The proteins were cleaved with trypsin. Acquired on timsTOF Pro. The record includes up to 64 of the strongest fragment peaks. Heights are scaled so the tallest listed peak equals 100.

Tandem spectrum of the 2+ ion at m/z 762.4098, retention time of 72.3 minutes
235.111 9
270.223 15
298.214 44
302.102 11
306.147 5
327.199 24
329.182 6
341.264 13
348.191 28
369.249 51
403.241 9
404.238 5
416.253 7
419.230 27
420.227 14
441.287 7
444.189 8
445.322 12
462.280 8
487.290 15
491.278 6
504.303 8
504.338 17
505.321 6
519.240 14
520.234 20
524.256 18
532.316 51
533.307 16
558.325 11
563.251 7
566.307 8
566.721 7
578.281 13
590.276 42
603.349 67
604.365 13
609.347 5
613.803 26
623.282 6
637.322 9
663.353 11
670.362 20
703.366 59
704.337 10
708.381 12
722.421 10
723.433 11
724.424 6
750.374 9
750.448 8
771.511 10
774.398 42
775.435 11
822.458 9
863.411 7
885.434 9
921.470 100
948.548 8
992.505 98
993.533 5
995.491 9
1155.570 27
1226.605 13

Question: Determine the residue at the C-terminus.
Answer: Lysine, i.e. K.

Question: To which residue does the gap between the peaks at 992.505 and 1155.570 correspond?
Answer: The spacing of 163.065 matches tyrosine (Y), whose residue mass is 163.063.

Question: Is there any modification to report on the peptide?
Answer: The answer is yes: deamidation on Q13.

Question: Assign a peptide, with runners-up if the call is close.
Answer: ALLAYAFALAGDQ[Deamidated]AK, 0.90

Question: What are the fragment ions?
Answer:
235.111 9 ?
270.223 15 a3
298.214 44 b3
302.102 11 ?
306.147 5 internal-AYA
327.199 24 ?
329.182 6 y3-H2O
341.264 13 ?
348.191 28 internal-LAY
369.249 51 b4
403.241 9 ?
404.238 5 ?
416.253 7 ?
419.230 27 internal-LAYA
420.227 14 ?
441.287 7 ?
444.189 8 ?
445.322 12 ?
462.280 8 ?
487.290 15 ?
491.278 6 ?
504.303 8 ?
504.338 17 ?
505.321 6 ?
519.240 14 y5
520.234 20 ?
524.256 18 ?
532.316 51 b5
533.307 16 ?
558.325 11 ?
563.251 7 ?
566.307 8 ?
566.721 7 ?
578.281 13 y11++
590.276 42 y6
603.349 67 b6
604.365 13 ?
609.347 5 ?
613.803 26 y12++
623.282 6 ?
637.322 9 ?
663.353 11 ?
670.362 20 ?
703.366 59 y7
704.337 10 ?
708.381 12 ?
722.421 10 ?
723.433 11 ?
724.424 6 ?
750.374 9 ?
750.448 8 ?
771.511 10 ?
774.398 42 y8
775.435 11 ?
822.458 9 ?
863.411 7 ?
885.434 9 ?
921.470 100 y9
948.548 8 ?
992.505 98 y10
993.533 5 ?
995.491 9 ?
1155.570 27 y11
1226.605 13 y12

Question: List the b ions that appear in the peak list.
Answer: b3, b4, b5 and b6.

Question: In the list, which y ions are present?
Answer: y5, y6, y7, y8, y9, y10, y11 and y12.

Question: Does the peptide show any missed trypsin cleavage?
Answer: It has none.

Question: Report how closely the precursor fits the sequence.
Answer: Error +1.2 ppm vs. calculated m/z 762.4088.